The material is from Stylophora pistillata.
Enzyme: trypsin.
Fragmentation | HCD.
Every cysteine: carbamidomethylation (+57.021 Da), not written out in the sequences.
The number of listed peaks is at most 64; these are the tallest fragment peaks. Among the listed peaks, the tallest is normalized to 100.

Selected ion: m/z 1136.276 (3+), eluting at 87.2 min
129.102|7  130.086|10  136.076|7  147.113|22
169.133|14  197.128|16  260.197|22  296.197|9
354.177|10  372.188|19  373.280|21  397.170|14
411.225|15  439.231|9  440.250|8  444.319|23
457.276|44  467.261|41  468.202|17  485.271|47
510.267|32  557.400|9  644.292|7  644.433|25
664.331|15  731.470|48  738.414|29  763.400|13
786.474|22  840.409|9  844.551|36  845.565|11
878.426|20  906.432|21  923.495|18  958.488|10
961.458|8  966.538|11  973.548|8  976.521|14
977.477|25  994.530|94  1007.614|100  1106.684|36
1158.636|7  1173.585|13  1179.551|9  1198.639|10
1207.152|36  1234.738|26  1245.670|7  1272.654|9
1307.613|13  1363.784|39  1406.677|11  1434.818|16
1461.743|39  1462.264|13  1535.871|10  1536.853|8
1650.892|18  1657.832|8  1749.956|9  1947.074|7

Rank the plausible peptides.
1. LGSGGIPGVGQAPPSDAPVVDTAEQVYISSLALLK | secure, 99%

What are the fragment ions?
129.102 y1-H2O
130.086 y1-NH3
136.076 imm(Y)
147.113 y1
169.133 internal PV-CO
197.128 internal PV
260.197 y2
296.197 internal PVV
354.177 b5-H2O
372.188 b5
373.280 y3
397.170 internal PPSD
411.225 internal PVVD
439.231 internal PGVGQ
444.319 y4
457.276 a6
467.261 b6-H2O
485.271 b6
510.267 internal PGVGQA
557.400 y5
644.433 y6
731.470 y7
738.414 b9
844.551 y8
923.495 b11
966.538 a12
973.548 y18++
976.521 b12-H2O
994.530 b12
1007.614 y9
1106.684 y10
1198.639 y23-NH3++
1207.152 y23++
1234.738 y11
1363.784 y12
1434.818 y13
1461.743 b17
1535.871 y14
1650.892 y15
1749.956 y16